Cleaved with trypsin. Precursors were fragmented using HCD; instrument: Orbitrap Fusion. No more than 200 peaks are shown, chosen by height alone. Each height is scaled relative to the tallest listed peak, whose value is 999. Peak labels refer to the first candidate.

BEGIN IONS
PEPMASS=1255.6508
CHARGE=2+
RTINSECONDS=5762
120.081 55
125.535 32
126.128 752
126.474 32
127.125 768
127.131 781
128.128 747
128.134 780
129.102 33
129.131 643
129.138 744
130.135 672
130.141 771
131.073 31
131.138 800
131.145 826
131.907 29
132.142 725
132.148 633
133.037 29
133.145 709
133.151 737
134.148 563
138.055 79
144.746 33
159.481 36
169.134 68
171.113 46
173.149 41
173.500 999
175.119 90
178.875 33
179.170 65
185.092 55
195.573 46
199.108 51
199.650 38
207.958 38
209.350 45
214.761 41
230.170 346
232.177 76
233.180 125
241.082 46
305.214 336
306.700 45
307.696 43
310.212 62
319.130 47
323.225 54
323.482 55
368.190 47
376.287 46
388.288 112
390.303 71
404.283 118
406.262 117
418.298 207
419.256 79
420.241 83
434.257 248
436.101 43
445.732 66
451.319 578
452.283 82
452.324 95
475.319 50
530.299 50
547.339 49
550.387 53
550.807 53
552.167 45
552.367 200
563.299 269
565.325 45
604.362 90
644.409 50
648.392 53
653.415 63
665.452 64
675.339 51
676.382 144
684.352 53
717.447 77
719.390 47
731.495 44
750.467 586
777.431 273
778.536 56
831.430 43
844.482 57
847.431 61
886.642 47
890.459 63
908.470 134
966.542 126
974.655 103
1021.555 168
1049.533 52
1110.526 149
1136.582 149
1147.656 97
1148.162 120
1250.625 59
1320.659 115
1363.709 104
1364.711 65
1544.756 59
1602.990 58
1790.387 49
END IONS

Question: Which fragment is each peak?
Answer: 451.319 [y1 +K(tmtpro)] | 552.367 [y2 +T] | 653.415 [y3 +T] | 750.467 [y4 +P] | 966.542 [y6 +SE] | 434.257 [b1 +(tmtpro)-E] | 563.299 [b2 +E] | 676.382 [b3 +L] | 777.431 [b4 +T] | 908.470 [b5 +M] | 1021.555 [b6 +I] | 1136.582 [b7 +D] | 1250.625 [b8 +N] | 1544.756 [b10 +FF] | 890.459 [b5-H2O] | 406.262 [a1] | 648.392 [a3] | 120.081 [imm(F)] | 305.214 [tag ion] | 126.128 [tag reporter] | 127.125 [tag reporter] | 127.131 [tag reporter] | 128.128 [tag reporter] | 128.134 [tag reporter] | 129.131 [tag reporter] | 129.138 [tag reporter] | 130.135 [tag reporter] | 130.141 [tag reporter] | 131.138 [tag reporter] | 131.145 [tag reporter] | 132.142 [tag reporter] | 132.148 [tag reporter] | 133.145 [tag reporter] | 133.151 [tag reporter] | 134.148 [tag reporter] | 452.324 [y1 13C]

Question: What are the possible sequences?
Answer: (tmtpro)-EELTMIDNFFSEPTTK(tmtpro) 99%

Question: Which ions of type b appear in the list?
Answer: b1, b2, b3, b4, b5, b6, b7, b8 and b10.